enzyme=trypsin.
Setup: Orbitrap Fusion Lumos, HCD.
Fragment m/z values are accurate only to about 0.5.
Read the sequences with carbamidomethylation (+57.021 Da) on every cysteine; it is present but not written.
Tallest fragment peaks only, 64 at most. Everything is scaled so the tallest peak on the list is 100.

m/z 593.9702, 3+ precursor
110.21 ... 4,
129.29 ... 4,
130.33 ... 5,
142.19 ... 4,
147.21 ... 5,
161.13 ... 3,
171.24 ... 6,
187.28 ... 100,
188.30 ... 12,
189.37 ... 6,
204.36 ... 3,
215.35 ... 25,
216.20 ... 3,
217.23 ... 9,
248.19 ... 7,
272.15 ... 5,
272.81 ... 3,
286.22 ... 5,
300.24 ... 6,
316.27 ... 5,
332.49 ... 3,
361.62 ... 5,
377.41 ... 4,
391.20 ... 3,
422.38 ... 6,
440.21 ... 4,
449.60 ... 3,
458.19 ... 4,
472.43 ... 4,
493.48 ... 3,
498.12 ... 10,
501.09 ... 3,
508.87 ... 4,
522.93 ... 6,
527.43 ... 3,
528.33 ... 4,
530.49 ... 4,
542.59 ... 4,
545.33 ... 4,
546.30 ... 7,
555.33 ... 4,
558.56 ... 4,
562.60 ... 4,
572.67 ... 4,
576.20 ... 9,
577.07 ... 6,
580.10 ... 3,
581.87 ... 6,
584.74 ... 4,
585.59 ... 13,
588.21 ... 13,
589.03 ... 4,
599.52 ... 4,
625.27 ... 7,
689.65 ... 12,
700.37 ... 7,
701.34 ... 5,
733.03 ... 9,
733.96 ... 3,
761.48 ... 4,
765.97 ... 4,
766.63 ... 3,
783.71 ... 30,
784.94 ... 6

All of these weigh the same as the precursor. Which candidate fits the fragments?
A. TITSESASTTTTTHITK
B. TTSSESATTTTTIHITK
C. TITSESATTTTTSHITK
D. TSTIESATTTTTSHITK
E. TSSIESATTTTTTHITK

Option: A; peptide: TITSESASTTTTTHITK.

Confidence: 99%
Fragment ions:
110.21	immonium H
147.21	y1
187.28	a2
215.35	b2
248.19	y2
316.27	b3
498.12	y4
588.21	precursor-H2O+++
599.52	y5
689.65	y13++
700.37	y6
733.03	y14++
783.71	y15++